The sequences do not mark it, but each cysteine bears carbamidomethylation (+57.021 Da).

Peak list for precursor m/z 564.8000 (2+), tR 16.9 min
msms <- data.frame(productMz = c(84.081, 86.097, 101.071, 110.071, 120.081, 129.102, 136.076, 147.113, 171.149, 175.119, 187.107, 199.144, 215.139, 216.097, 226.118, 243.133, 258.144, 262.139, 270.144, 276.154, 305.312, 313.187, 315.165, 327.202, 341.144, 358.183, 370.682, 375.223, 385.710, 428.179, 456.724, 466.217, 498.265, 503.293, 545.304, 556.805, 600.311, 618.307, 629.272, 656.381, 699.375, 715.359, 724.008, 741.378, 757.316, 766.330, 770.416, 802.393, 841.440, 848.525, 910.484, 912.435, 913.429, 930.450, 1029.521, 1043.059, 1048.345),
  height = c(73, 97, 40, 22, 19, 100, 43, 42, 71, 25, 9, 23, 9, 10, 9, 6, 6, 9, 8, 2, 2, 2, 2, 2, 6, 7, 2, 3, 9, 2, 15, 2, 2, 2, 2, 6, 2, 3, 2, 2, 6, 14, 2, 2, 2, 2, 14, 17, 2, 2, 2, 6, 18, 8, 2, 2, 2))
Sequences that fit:
* VVQSPNELDK (99%)
Modified residues: none; Formula: C48H81N13O18; Monoisotopic mass: 1127.5823 Da; Explained intensity: 73%; Residues the ladder does not order: N6-E7
Marked peaks:
| m/z | ion |
|---|---|
| 84.081 | imm(K-NH3) |
| 86.097 | imm(L/I) |
| 101.071 | imm(Q) |
| 129.102 | y1-H2O |
| 147.113 | y1 |
| 171.149 | a2 |
| 199.144 | b2 |
| 215.139 | internal EL-CO |
| 216.097 | internal QS |
| 243.133 | internal EL |
| 262.139 | y2 |
| 315.165 | internal VQS |
| 327.202 | b3 |
| 341.144 | internal PNE |
| 358.183 | y6++ |
| 375.223 | y3 |
| 428.179 | internal SPNE |
| 456.724 | y8-H2O++ |
| 618.307 | y5 |
| 715.359 | y6 |
| 802.393 | y7 |
| 912.435 | y8-H2O |
| 913.429 | y8-NH3 |
| 930.450 | y8 |
| 1029.521 | y9 |

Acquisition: Enzyme used for proteolysis: trypsin. The measurements were made on Q Exactive HF.